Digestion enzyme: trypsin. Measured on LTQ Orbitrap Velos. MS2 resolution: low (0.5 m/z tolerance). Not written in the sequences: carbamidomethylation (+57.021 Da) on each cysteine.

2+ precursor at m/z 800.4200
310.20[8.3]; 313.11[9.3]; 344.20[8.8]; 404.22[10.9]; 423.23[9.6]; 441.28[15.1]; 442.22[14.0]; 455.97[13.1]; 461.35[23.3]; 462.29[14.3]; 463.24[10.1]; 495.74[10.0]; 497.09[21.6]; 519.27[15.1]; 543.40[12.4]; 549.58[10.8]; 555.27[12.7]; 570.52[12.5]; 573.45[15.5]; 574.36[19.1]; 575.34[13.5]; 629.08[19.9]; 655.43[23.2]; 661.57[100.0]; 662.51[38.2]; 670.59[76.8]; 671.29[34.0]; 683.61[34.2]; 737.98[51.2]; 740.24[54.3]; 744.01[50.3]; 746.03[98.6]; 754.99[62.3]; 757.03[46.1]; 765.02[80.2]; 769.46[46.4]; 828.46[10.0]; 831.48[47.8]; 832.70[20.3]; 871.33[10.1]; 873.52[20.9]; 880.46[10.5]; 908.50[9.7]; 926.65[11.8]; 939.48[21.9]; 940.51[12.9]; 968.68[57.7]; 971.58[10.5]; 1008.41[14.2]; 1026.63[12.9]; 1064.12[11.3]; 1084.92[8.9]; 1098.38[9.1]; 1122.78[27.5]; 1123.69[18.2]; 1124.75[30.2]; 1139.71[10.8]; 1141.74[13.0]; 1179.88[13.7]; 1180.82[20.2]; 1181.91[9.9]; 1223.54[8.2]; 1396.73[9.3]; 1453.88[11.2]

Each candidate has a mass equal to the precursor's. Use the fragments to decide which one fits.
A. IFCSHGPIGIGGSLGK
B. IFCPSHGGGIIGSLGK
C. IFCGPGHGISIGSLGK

Best fit: C
Counting the matched b and y ions gives 9 for A, 11 for B and 18 for C.

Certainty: almost certain
Peaks accounted for: 404.22 (y4) | 461.35 (y5) | 570.52 (b11++) | 574.36 (y6) | 661.57 (y7) | 662.51 (y7 iso1) | 670.59 (y14++) | 744.01 (y15++) | 769.46 (b7) | 831.48 (y9) | 939.48 (b9) | 940.51 (b9 iso1) | 968.68 (y10) | 1026.63 (b10) | 1122.78 (y12) | 1123.69 (y12 iso1) | 1139.71 (b11) | 1179.88 (y13) | 1396.73 (b14) | 1453.88 (b15)